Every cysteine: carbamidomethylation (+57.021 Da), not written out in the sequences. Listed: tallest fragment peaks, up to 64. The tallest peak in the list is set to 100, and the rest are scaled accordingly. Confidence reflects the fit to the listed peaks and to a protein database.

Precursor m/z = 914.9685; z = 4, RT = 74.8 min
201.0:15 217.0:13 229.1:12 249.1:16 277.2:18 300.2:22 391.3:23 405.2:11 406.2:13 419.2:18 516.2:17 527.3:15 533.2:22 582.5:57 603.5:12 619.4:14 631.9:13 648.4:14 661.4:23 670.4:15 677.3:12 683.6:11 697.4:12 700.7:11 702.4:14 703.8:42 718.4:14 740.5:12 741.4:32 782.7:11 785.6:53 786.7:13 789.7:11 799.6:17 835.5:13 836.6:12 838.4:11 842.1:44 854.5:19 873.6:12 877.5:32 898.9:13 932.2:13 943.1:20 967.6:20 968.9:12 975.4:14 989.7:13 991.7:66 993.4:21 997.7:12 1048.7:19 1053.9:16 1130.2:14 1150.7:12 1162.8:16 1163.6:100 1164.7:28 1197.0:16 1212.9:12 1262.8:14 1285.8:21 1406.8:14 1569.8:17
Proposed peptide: LYNLDVFQYELYNPMALYGSVPVLLAHNPHR(+10.01) (prob. 0.99)
PTMs: a heavy SILAC label on R31 | Molecular formula: C165[13C]6H252N38[15N]4O45S | Calculated monoisotopic mass: 3655.8525 Da | Precursor error: -2.1 ppm | Backbone bonds with an ion: 21 of 30 | Taxon: Homo sapiens | Order not fixed by the main ion series: L1-Y2, L4-D5, F7-Q8, Y9-L11, G19-S20, P22-V23, P29-R31
Peak assignments: 419.2 is y3 | 533.2 is y4 | 670.4 is y5 | 741.4 is y6 | 854.5 is y7 | 967.6 is y8 | 1163.6 is y10 | 582.5 is y10²⁺ | 1262.8 is y11 | 631.9 is y11²⁺ | 1406.8 is y13 | 703.8 is y13²⁺ | 1569.8 is y14 | 785.6 is y14²⁺ | 842.1 is y15²⁺ | 877.5 is y16²⁺ | 943.1 is y17²⁺ | 991.7 is y18²⁺ | 661.4 is y18³⁺ | 1048.7 is y19²⁺ | 1130.2 is y20²⁺ | 277.2 is b2 | 391.3 is b3 | 619.4 is b5 | 718.4 is b6 | 993.4 is b8 | 249.1 is a2 | 1164.7 is y10 iso1

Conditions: This one is from Homo sapiens. The digesting enzyme was trypsin. Fragment spectra were generated by HCD and measured on Orbitrap Ascend. Fragment tolerance: 0.5 m/z.